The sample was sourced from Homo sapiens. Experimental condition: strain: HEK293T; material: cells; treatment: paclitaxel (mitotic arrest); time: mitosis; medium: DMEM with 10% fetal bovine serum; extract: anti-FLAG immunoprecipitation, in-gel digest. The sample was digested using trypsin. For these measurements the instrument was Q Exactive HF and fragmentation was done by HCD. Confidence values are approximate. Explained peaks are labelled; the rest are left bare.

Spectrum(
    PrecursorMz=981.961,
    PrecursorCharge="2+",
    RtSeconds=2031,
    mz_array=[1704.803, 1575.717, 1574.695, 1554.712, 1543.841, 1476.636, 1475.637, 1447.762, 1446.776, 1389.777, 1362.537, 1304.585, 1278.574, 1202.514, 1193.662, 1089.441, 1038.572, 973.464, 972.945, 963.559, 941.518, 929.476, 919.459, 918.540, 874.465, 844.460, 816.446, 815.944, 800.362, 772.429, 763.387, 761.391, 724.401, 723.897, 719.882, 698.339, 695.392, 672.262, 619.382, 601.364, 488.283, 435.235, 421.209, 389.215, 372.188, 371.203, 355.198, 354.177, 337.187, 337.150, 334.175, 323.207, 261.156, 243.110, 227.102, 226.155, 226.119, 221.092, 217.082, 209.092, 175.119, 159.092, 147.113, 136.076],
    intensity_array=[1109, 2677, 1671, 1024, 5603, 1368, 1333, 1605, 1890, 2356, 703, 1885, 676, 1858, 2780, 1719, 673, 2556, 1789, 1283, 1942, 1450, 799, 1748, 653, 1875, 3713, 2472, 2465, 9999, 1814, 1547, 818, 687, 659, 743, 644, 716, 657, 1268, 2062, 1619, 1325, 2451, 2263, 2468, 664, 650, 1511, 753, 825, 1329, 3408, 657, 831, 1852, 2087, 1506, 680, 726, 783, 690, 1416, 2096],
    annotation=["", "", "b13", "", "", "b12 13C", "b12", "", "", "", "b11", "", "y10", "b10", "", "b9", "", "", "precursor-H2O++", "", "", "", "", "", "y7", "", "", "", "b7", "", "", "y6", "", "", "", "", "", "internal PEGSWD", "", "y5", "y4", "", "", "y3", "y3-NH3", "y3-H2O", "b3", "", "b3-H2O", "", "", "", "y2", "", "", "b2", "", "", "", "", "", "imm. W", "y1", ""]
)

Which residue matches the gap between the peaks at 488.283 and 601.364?
That is a gap of 113.081, so it matches leucine or isoleucine (L/I) (residue mass 113.084).

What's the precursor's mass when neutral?
From (m/z − 1.00728) × 2 we get 1961.907 Da.

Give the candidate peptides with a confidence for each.
1. KPEGSWDC[+57.0215]ELC[+57.0215]LVQNK (99%)

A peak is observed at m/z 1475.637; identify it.
The signal at m/z 1475.637 corresponds to b12, namely the first 12 residues (KPEGSWDCELCL), charge 1+.

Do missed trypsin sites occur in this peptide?
None were missed.